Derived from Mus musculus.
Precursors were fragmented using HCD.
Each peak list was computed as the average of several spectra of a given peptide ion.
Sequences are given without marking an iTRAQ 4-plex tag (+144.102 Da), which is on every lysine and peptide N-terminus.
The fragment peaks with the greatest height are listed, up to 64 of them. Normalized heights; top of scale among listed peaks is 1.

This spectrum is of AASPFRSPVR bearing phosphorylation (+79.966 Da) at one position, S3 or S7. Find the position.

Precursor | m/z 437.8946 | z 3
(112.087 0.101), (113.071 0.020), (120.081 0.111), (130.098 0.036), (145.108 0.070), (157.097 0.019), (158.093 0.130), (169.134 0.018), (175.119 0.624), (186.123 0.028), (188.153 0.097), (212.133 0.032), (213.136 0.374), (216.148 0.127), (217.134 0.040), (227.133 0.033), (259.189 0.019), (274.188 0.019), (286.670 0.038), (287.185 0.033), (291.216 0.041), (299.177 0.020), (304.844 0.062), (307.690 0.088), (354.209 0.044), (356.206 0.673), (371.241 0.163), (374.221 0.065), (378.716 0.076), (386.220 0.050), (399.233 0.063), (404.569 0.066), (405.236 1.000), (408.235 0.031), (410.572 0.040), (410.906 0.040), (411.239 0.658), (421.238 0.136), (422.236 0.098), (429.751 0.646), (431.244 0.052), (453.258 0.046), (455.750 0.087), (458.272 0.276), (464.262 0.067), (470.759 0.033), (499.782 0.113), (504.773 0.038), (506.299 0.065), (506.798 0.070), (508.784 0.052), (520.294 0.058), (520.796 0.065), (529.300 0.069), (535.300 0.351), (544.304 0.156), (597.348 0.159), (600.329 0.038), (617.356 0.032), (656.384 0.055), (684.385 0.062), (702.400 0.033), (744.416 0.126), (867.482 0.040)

The modification is located at S3, i.e. AAS[+79.9663]PFRSPVR. Compatible with y5++ at 307.690, y7++ at 429.751 and y4 at 458.272: S3. Not compatible: S7.

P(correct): 0.99
Fragment annotation:
112.087,immonium R-NH3
120.081,immonium F
145.108,cleaved tag
158.093,y1-NH3
175.119,y1
186.123,y3++
188.153,a1
216.148,b1
259.189,a2
274.188,y2
287.185,b2
299.177,y5-NH3++
307.690,y5++
356.206,b3-H3PO4
371.241,y3
378.716,b6-H3PO4++
405.236,precursor-H3PO4+++
421.238,y7-NH3++
422.236,b7-H3PO4++
429.751,y7++
453.258,b4-H3PO4
458.272,y4
464.262,y8-H3PO4++
470.759,b8-H3PO4++
499.782,y9-H3PO4++
520.294,b9-H3PO4++
520.796,b9-H3PO4++ isotope
597.348,y5-NH3
600.329,b5-H3PO4
684.385,int(PFRSPV)
744.416,y6-NH3